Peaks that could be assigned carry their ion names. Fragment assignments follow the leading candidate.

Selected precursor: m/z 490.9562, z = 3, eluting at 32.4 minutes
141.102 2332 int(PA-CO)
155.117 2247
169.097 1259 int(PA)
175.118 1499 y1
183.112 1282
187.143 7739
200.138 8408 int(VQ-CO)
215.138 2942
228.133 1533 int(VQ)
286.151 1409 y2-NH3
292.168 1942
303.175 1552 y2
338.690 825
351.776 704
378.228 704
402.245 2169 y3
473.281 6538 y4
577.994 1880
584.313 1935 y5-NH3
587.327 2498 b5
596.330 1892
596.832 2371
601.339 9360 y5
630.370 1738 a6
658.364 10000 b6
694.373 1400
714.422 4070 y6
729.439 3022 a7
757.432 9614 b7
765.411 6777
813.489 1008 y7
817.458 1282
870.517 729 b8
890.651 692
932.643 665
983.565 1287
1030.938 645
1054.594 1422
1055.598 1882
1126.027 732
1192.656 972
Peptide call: RYVPAAVIQAVQR [0.99]
PTMs: none
Molecular formula: C66H111N21O17
Share of listed intensity explained: 63%
Bonds covered: 8 of 12
Species: Mycolicibacterium smegmatis
Residues the ladder does not order: R1-A5

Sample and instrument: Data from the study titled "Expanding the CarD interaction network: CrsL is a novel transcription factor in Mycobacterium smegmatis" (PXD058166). The biological source of the sample is Mycolicibacterium smegmatis. Conditions of this sample: material: cells; genotype: wild type (untagged); time: stationary phase (24 h); medium: Middlebrook 7H9 with 0.2% glycerol and 0.05% Tween 80; extract: anti-FLAG immunoprecipitation eluate. Protein cleavage by trypsin. Which instrument and fragmentation? Orbitrap Fusion Lumos and HCD.